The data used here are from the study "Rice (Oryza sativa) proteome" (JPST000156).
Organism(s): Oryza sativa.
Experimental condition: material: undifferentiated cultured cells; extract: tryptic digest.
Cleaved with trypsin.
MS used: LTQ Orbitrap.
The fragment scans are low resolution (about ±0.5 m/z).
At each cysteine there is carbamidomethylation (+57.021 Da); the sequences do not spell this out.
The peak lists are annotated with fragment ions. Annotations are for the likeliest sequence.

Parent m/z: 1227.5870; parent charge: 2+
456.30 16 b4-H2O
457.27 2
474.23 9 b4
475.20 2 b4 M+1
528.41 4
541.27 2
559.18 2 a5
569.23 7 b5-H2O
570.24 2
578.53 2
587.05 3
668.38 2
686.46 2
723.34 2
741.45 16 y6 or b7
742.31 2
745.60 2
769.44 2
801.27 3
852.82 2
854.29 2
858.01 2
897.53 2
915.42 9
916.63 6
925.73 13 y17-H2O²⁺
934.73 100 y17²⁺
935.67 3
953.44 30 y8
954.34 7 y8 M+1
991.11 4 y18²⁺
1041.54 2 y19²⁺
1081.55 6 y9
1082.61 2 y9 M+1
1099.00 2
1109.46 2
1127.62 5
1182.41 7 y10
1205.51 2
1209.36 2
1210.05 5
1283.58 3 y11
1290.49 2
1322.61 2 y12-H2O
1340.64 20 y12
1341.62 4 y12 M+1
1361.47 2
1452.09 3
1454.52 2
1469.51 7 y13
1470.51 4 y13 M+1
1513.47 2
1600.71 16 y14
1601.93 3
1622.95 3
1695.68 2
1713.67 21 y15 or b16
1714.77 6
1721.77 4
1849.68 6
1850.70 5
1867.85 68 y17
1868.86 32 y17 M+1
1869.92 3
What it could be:
1. [Gln->pyro-Glu]-QFNTIPGLMEGTTKPDYATCVK (99%)
PTMs: cyclisation to pyroglutamate on the N-terminus
Calculated mass: 2453.1607 Da
Mass error: -0.5 ppm
Share of listed intensity explained: 78%
Bond coverage: 10 of 21